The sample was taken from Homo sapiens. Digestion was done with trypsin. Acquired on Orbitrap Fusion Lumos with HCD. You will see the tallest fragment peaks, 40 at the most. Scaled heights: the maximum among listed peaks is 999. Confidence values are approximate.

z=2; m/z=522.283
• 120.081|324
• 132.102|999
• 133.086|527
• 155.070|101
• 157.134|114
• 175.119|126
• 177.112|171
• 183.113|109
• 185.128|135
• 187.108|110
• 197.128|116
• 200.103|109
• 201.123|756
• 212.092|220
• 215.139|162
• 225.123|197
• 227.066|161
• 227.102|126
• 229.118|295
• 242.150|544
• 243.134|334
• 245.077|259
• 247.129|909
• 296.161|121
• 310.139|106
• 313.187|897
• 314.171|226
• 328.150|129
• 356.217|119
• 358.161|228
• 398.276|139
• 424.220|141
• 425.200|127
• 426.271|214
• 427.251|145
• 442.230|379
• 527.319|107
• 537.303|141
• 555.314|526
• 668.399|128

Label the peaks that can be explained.
| m/z | ion |
|---|---|
| 132.102 | y1 +L |
| 247.129 | y2 +D |
| 242.150 | b2 +IQ |
| 313.187 | b3 +A |
| 426.271 | b4 +I |
| 555.314 | b5 +E |
| 668.399 | b6 +L |
| 229.118 | y2-H2O |
| 358.161 | y3-H2O |
| 225.123 | b2-NH3 |
| 296.161 | b3-NH3 |
| 537.303 | b5-H2O |
| 398.276 | a4 |
| 527.319 | a5 |
| 157.134 | internal AI-CO |
| 185.128 | internal AI |
| 200.103 | internal QA |
| 215.139 | internal IE-CO |
| 227.066 | internal ED-H2O |
| 243.134 | internal IE |
| 245.077 | internal ED |
| 314.171 | internal AIE |
| 356.217 | internal IEL |
| 442.230 | internal QAIE |

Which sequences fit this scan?
IQAIELEDL [99%]

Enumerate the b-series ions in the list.
b2, b3, b4, b5 and b6.

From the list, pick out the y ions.
y1 and y2.